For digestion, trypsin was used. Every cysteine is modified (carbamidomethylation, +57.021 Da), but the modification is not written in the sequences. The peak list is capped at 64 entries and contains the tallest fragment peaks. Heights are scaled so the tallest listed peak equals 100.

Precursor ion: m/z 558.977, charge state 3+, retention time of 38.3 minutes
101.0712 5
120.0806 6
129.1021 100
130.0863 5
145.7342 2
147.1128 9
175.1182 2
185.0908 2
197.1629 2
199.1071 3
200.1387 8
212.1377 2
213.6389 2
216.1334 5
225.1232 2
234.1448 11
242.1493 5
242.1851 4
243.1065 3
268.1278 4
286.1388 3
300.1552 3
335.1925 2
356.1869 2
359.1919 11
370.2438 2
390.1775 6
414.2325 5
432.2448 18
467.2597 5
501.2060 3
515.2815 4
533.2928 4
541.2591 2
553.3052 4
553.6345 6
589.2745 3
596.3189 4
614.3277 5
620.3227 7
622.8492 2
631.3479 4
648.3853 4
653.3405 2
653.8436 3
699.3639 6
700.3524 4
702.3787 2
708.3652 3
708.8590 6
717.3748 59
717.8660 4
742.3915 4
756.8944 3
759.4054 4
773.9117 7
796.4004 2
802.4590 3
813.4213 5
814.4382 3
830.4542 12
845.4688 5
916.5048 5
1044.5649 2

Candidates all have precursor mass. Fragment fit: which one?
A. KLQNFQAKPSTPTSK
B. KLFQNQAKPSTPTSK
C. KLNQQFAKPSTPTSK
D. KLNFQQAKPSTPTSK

A.

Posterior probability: 99%
Assignments: 147.11 [y1] | 234.14 [y2] | 335.19 [y3] | 432.24 [y4] | 533.29 [y5] | 620.32 [y6] | 717.37 [y7] | 359.19 [y7^2+] | 845.47 [y8] | 916.50 [y9] | 1044.56 [y10] | 596.32 [y11^2+] | 653.34 [y12^2+] | 773.91 [y14^2+] | 242.19 [b2] | 370.24 [b3] | 631.35 [b5] | 759.41 [b6] | 830.45 [b7] | 129.10 [y1-H2O] | 130.09 [y1-NH3] | 216.13 [y2-H2O] | 414.23 [y4-H2O] | 515.28 [y5-H2O] | 699.36 [y7-H2O] | 700.35 [y7-NH3] | 708.37 [y13-H2O^2+] | 708.86 [y13-NH3^2+] | 467.26 [b4-NH3] | 614.33 [b5-NH3] | 742.39 [b6-NH3] | 813.42 [b7-NH3] | 802.46 [a7] | 553.31 [prec-NH3^3+] | 185.09 [int. PS] | 199.11 [int. TP] | 200.14 [int. AK] | 242.15 [int. LQ] | 243.11 [int. QN] | 268.13 [int. PST-H2O] | 286.14 [int. PST] | 300.16 [int. TPT] | 390.18 [int. QNF] | 101.07 [Q immonium] | 120.08 [F immonium] | 553.63 [prec-NH3^3+ isotope] | 653.84 [y12^2+ isotope]